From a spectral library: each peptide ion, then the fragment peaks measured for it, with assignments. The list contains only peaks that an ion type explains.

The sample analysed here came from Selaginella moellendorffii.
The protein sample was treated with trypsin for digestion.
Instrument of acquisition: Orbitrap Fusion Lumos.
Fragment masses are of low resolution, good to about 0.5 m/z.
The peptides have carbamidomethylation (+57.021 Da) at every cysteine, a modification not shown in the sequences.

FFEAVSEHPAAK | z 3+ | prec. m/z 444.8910
(267.24, 22) "a2"
(295.24, 12) "b2"
(370.39, 5) "y7++"
(386.32, 4) "y4"
(387.27, 1) "y4 13C"
(420.01, 8) "y8++"
(424.28, 3) "b3"
(425.31, 1) "b3 13C"
(455.49, 8) "y9++"
(511.08, 41) "y10-H2O++"
(520.09, 100) "y10++"
(523.39, 3) "y5"
(593.63, 29) "y11++"
(739.51, 7) "y7"
(740.56, 3) "y7 13C"
Confidence: 99%